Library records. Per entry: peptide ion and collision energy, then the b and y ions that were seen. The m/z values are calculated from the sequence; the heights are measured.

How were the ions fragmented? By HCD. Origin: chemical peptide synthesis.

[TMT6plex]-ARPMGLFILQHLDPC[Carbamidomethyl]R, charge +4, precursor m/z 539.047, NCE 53
1. 175.119   480 y1
2. 301.207   60 b1
3. 335.150   60 y2
4. 371.715   160 b5++
5. 428.257   340 b6++
6. 432.202   999 y3
7. 457.308   60 b2
8. 501.791   410 b7++
9. 547.229   30 y4
10. 558.333   90 b8++
11. 742.423   100 b5
12. 855.507   180 b6
13. 1002.576   180 b7

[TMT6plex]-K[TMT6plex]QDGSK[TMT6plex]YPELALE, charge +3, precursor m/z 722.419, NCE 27
1. 148.060   136 y1
2. 261.145   250 y2
3. 294.218   45 b1++
4. 332.182   23 y3
5. 358.247   68 b2++
6. 415.760   999 b3++
7. 444.271   23 b4++
8. 666.416   114 b6++
9. 671.361   68 y6
10. 747.948   204 b7++
11. 860.995   91 b9++
12. 917.538   114 b10++
13. 953.056   227 b11++
14. 1009.598   45 b12++
15. 1335.736   45 y10

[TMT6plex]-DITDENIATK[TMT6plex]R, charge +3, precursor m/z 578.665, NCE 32
1. 175.119   407 y1
2. 345.197   185 b1
3. 409.276   37 y5++
4. 458.281   111 b2
5. 466.298   333 y6++
6. 530.819   999 y7++
7. 559.329   111 b3
8. 588.333   74 y8++
9. 633.424   37 y3
10. 638.857   185 y9++
11. 674.356   814 b4
12. 695.399   444 y10++
13. 704.462   111 y4
14. 780.438   407 b10++
15. 803.398   370 b5
16. 917.441   555 b6
17. 1030.525   37 b7
18. 1101.562   37 b8

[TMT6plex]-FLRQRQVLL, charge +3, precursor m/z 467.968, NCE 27
1. 132.102   999 y1
2. 245.186   599 y2
3. 323.716   799 b3++
4. 377.239   799 b1
5. 378.740   200 y6++
6. 465.795   799 b5++
7. 579.359   200 b7++
8. 635.901   399 b8++
9. 756.473   399 y6

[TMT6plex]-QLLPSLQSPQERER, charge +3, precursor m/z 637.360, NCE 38
1. 175.119   410 y1
2. 230.635   270 y3++
3. 304.162   90 y2
4. 358.229   480 b1
5. 407.712   180 y6++
6. 451.228   110 y7++
7. 460.263   60 y3
8. 471.313   719 b2
9. 515.257   50 y8++
10. 571.799   60 y9++
11. 584.397   999 b3
12. 589.305   20 y4
13. 615.315   20 y10++
14. 663.842   340 y11++
15. 681.450   20 b4
16. 717.364   10 y5
17. 720.384   130 y12++
18. 768.482   360 b5
19. 776.926   150 y13++
20. 803.959   30 b12++
21. 814.417   130 y6
22. 868.481   90 b13++
23. 881.566   130 b6
24. 901.449   90 y7
25. 1009.624   40 b7
26. 1029.507   30 y8
27. 1096.656   20 b8
28. 1326.676   50 y11

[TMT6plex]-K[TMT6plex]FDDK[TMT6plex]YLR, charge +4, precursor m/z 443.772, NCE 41
1. 175.119   999 y1
2. 288.203   80 y2
3. 294.218   150 b1++
4. 367.752   50 b2++
5. 404.766   360 y4++
6. 425.265   440 b3++
7. 441.274   210 b5+++
8. 451.266   110 y3
9. 462.279   320 y5++
10. 482.779   679 b4++
11. 495.629   100 b6+++
12. 519.793   60 y6++
13. 533.323   120 b7+++
14. 593.327   100 y7++
15. 964.550   50 b4
16. 1185.646   40 y7

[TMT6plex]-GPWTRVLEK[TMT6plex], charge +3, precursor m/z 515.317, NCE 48
1. 287.192   859 b1
2. 359.239   20 y4++
3. 376.276   999 y1
4. 384.244   140 b2
5. 414.240   230 b5++
6. 437.290   20 y5++
7. 463.774   70 b6++
8. 487.813   50 y6++
9. 505.318   619 y2
10. 520.316   50 b7++
11. 570.324   599 b3
12. 580.853   50 y7++
13. 584.837   50 b8++
14. 618.402   529 y3
15. 629.379   70 y8++
16. 671.371   200 b4
17. 717.471   230 y4

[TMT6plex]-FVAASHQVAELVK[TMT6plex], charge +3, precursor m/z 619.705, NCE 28
1. 376.276   190 y1
2. 421.740   120 b6++
3. 475.344   250 y2
4. 485.769   739 b7++
5. 508.321   20 y7++
6. 535.303   490 b8++
7. 570.822   280 b9++
8. 576.851   20 y8++
9. 588.428   170 y3
10. 618.381   30 b4
11. 620.367   999 y9++
12. 635.343   410 b10++
13. 691.885   190 b11++
14. 705.413   70 b5
15. 717.471   160 y4
16. 741.419   50 b12++
17. 788.508   280 y5
18. 842.472   50 b6
19. 887.576   130 y6
20. 1015.635   20 y7